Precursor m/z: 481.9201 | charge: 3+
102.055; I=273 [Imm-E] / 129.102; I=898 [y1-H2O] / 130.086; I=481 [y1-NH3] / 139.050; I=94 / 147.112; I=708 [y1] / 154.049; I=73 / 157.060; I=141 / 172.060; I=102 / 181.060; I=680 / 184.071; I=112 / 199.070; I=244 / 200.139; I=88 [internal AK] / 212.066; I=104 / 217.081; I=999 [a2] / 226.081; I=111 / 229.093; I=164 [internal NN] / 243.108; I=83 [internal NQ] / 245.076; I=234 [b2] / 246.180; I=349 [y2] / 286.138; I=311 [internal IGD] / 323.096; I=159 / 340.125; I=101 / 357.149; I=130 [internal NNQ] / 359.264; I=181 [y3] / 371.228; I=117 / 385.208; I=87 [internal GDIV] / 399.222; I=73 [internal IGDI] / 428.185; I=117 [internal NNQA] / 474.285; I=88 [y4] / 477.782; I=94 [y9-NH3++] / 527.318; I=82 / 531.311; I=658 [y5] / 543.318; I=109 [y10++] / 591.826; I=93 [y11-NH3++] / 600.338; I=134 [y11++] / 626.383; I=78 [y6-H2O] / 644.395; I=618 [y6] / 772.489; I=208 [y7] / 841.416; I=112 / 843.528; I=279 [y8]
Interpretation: DENNQAKIGDIVK (confidence 0.99)
Chemical formula: C60H102N18O23
Mass error: +1.3 ppm
Intensity explained: 77%
Cleavages seen: 10 of 12
Species: Bacillus subtilis
Specificity: one end was not made by the enzyme
Order taken from the database: D1-E2, N4-Q5

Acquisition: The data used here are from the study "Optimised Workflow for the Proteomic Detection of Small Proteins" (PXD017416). Origin (species): Bacillus subtilis subsp. subtilis str. 168. The sample: strain: 168 trp+; material: cells (intracellular proteins); extract: Lys-C digest; method: Q Exactive, HCD. Fragmentation was done with HCD.